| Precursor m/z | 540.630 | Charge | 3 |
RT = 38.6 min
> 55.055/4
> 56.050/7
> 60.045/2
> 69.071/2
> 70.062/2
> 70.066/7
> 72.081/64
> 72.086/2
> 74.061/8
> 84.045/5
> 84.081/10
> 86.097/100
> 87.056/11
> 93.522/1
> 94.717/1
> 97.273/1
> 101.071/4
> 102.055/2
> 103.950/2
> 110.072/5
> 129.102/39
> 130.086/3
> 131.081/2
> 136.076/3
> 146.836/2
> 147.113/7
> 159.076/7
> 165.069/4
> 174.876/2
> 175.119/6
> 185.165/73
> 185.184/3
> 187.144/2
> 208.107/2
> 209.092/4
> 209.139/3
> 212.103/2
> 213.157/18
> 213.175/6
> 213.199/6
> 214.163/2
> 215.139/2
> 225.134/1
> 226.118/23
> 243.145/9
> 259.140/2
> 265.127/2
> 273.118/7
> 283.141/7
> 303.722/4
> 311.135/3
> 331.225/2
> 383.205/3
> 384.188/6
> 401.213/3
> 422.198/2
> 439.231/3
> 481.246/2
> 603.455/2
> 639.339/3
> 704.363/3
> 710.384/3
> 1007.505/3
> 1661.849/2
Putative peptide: VITGNKPEAAVTYTR
Confidence in the match: 0.90
Chemical formula: C71H118N20O23
Calculated mass: 1618.8679 Da
Intensity explained: 68%
Backbone bonds with an ion: 6 of 14
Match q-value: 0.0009
Observed mass: 1618.868 Da
Order not fixed by the main ion series: V1-I2, T3-K6, P7-A9, V11-T12, Y13-T14
Assignments:
y1 +R	175.12
y3 +YT	439.23
y5 +VT	639.34
y6 +A	710.38
y9 +PEA	1007.51
y13^2	704.36
b2 +VI	213.16
y2-17	259.14
y3-17	422.20
a2	185.17
internal TG-28	131.08
internal TG	159.08
internal IT-28	187.14
internal IT	215.14
internal NK	243.15
internal TGN	273.12
internal TGNK	401.21
imm P	70.07
imm V	72.08
imm T	74.06
imm E-18	84.05
imm K-17	84.08
imm L/I	86.10
imm N	87.06
imm E	102.06
imm Y	136.08

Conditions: The sample comes from Fructobacillus tropaeoli. Experimental condition: strain: CRL 2034; material: cell-free extract; medium: MRSf; time: 24 h growth; extract: size-exclusion chromatography selenium peak fraction, trypsin digest. The proteins were cleaved with trypsin. Acquisition: HCD on Q Exactive HF.